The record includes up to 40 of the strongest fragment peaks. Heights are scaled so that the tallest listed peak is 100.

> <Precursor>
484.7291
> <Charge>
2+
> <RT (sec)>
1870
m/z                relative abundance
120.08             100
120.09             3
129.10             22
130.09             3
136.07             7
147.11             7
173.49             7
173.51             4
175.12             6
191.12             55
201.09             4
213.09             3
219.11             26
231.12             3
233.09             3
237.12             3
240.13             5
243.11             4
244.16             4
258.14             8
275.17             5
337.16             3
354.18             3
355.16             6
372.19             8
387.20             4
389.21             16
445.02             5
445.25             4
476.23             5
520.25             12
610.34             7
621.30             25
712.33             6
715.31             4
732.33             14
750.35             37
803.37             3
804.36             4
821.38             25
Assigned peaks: immonium F (120.08); a2 (191.12); y6 (750.35); b2 (219.11); y5 (621.30); y7 (821.38); y1-H2O (129.10); y3 (389.21); y6-H2O (732.33); y4 (520.25); y2-NH3 (258.14); y3-NH3 (372.19); y1 (147.11); y2 (275.17); y7-NH3 (804.36); internal NQ (243.11); internal AE (201.09); y7-H2O (803.37); y1-NH3 (130.09); internal TM (233.09)
Putative peptide: FAETMNQK (99%)
PTMs: none; Calculated monoisotopic mass: 967.4433 Da; Precursor mass error: +0.3 ppm; Cleavages seen: 7 of 7; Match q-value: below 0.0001; From protein: Dedicator of cytokinesis protein 2 (Dock2, Q8C3J5); Residues: 1006-1013; Observed mass: 967.444 Da; Order not shown by the fragments: none

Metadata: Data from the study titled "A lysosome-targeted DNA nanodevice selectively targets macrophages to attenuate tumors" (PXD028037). This sample is of Mus musculus origin. The study asks why tumor-associated macrophages cross-present antigens poorly, linking this to hyperactive lysosomal cysteine protease activity, and tests a lysosome-targeted DNA nanodevice (E64-DNA) that inhibits these proteases in mouse tumor models. Proteomics compared whole-cell lysates of M1 and M2 bone marrow-derived macrophages and sorted M1-like and M2-like tumor-associated macrophages. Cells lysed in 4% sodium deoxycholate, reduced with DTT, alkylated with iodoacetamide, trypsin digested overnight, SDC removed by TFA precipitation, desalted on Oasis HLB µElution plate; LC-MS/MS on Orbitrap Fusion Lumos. Cleaved with trypsin. Setup: Orbitrap Fusion Lumos, HCD.